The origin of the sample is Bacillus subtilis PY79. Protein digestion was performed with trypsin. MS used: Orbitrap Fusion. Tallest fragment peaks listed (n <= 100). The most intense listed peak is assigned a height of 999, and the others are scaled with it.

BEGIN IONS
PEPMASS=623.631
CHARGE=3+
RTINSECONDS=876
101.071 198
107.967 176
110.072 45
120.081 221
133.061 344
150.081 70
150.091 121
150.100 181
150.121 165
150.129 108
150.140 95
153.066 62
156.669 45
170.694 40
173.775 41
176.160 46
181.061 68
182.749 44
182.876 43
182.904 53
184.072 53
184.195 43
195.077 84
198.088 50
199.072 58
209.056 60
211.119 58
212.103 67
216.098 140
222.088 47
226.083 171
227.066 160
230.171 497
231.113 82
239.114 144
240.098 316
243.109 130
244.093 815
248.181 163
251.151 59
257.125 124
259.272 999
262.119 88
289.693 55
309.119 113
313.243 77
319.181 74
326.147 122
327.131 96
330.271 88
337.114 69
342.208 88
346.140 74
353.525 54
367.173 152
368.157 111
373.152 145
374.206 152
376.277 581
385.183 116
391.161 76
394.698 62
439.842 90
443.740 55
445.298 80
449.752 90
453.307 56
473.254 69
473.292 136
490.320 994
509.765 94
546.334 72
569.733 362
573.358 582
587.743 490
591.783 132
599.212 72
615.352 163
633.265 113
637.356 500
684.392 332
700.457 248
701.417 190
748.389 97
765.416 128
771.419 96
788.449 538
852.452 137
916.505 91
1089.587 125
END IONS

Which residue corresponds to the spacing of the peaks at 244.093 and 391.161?
A difference of 147.068 is observed; it matches phenylalanine (F), residue mass 147.068.

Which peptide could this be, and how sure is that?
- DQFNQQQQSQM(ox)NK(tmt)	99%

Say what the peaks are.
[(376.28, "y1"), (490.32, "y2"), (637.36, "y3"), (319.18, "y3++"), (765.42, "y4"), (852.45, "y5"), (244.09, "b2"), (391.16, "b3"), (633.27, "b5"), (473.29, "y2-NH3"), (573.36, "y3-CH4SO"), (701.42, "y4-CH4SO"), (748.39, "y4-NH3"), (788.45, "y5-CH4SO"), (916.51, "y6-CH4SO"), (226.08, "b2-H2O"), (227.07, "b2-NH3"), (373.15, "b3-H2O"), (216.10, "a2"), (385.18, "internal QQQ"), (101.07, "imm(Q)"), (120.08, "imm(F)"), (230.17, "cleaved tag")]